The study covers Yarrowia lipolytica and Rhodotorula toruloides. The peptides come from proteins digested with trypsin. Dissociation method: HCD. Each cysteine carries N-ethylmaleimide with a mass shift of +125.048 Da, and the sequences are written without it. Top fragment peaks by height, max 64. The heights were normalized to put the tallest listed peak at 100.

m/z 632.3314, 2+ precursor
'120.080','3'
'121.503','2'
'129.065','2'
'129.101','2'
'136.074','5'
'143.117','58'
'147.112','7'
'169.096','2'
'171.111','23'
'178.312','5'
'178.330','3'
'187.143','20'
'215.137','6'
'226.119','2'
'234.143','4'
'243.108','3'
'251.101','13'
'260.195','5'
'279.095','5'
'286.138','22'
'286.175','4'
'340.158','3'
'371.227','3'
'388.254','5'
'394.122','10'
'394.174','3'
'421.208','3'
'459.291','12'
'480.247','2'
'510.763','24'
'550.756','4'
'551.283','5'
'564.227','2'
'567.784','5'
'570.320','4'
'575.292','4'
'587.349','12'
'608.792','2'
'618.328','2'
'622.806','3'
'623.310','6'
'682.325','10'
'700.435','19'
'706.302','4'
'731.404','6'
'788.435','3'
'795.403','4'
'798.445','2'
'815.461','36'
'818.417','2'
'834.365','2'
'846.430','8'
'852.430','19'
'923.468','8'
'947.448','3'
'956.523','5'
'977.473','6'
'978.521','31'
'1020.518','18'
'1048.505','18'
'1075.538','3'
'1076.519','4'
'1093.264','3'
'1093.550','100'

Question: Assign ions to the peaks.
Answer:
m/z 129.101: y1-H2O
m/z 136.074: imm(Y)
m/z 143.117: a2
m/z 147.112: y1
m/z 171.111: b2
m/z 251.101: int. DY-CO
m/z 260.195: y2
m/z 279.095: int. DY
m/z 286.138: b3
m/z 371.227: y3-NH3
m/z 388.254: y3
m/z 394.122: int. DYD
m/z 459.291: y4
m/z 564.227: b5
m/z 570.320: y5-NH3
m/z 587.349: y5
m/z 700.435: y6
m/z 815.461: y7
m/z 978.521: y8
m/z 1075.538: y9-H2O
m/z 1076.519: y9-NH3
m/z 1093.550: y9

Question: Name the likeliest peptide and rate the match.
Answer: AVDYDLQAQLK
Estimated probability: 0.99

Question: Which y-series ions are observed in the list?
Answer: y1, y2, y3, y4, y5, y6, y7, y8 and y9.

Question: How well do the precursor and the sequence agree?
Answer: Error -1.9 ppm vs. calculated m/z 632.3326.